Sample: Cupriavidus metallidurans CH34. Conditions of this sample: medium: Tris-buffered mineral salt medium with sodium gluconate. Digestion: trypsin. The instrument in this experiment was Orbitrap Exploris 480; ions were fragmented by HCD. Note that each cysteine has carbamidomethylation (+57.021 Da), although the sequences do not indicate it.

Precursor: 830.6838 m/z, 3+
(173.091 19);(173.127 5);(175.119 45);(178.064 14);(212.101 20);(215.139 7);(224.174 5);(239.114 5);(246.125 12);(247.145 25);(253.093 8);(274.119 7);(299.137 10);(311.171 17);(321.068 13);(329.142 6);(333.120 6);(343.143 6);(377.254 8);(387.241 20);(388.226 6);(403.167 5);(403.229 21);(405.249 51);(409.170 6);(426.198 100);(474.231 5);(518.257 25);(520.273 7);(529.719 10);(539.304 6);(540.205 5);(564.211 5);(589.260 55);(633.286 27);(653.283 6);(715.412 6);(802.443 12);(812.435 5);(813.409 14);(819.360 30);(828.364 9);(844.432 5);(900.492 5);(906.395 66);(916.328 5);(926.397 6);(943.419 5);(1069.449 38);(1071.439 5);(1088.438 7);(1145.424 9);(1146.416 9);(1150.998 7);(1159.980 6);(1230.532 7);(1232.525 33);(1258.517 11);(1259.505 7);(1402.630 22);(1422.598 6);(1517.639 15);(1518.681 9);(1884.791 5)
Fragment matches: y1 = 175.119, y3 = 403.229, y4 = 518.257, y5 = 633.286, y6 = 819.360, y7 = 906.395, y8 = 1069.449, y9 = 1232.525, y11 = 1402.630, y12 = 1517.639, y15 = 1884.791, b2 = 173.091, b3 = 333.120, b10 = 1145.424, b11 = 1258.517, b10-H2O(2+) = 564.211
Likeliest peptide: TACCIETHDGLYYSWDDLDR
Confidence: secure, 99%
Other contenders: n/a
Mass error: +1.3 ppm
Intensity explained: 39%
Bonds covered: 14 of 19
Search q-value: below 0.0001
Source protein: Acyl-CoA synthetase (AMP-forming)/AMP-acid ligase II (matB, Q1LJK9)
Location: 18-37
Precursor neutral mass: 2489.030 Da
Residues whose order the peaks leave open: T1-A2, C4-I5, E6-H8, L18-D19